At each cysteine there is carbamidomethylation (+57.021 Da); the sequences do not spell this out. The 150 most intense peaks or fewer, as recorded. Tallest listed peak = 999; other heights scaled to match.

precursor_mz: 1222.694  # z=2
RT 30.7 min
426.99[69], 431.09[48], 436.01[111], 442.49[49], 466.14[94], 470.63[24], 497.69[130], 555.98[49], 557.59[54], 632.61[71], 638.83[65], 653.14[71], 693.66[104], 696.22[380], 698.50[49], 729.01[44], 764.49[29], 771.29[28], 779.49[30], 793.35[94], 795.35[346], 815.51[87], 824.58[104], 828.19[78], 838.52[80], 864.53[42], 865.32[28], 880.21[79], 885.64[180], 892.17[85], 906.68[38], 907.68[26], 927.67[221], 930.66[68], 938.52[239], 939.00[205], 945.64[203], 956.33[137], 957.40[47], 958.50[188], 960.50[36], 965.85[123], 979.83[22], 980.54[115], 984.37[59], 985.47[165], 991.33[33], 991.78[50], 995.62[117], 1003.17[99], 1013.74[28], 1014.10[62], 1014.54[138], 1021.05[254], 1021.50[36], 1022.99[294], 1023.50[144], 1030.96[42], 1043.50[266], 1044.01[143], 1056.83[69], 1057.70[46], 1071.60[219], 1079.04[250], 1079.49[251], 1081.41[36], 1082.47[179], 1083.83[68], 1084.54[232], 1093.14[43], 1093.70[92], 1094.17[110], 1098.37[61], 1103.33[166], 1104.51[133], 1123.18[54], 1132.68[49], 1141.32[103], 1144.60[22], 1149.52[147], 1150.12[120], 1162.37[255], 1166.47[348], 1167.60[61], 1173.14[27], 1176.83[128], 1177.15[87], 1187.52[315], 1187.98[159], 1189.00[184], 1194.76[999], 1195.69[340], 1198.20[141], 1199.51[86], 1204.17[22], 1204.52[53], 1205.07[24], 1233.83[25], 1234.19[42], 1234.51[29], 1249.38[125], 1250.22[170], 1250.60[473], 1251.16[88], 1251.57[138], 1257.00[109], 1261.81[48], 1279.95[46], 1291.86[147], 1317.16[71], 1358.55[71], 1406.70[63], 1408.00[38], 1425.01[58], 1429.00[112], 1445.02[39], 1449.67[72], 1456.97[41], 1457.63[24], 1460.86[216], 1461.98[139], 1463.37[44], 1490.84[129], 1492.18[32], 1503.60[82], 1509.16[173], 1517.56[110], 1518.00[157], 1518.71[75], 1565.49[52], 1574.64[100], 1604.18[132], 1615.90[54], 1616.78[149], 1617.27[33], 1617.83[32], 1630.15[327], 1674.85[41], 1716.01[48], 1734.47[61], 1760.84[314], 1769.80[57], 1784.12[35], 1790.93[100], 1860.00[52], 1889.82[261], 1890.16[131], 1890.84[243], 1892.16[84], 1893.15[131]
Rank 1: VGKDETVRVPIPPEVGSEPVVIK - 0.99
Theoretical neutral mass: 2443.3686 Da
Intensity explained: 24%
Backbone bonds with an ion: 12 of 22
Neutral mass: 2443.373 Da
Order not fixed by the main ion series: G2-E5, T6-V7, P10-I11, P13-E14, P19-K23
Peak annotations: y(7) 771.29, y(9) 927.67, y(12) 1250.60, y(14) 1460.86, y(16) 1716.01, y(18)^2+ 958.50, y(22)^2+ 1173.14, b(8) 885.64, b(9) 984.37, b(11) 1194.76, b(12) 1291.86, b(14) 1518.00, b(15) 1616.78, b(17) 1760.84, b(18) 1889.82, b(18)^2+ 945.64, b(11) isotope 1195.69, y(14) isotope 1461.98

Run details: The sample derives from Dyscophus guineti. Experimental condition: time: adult. The enzyme used for digestion was trypsin. Data acquired on Q Exactive. Expect fragment mass errors of up to 0.5 m/z.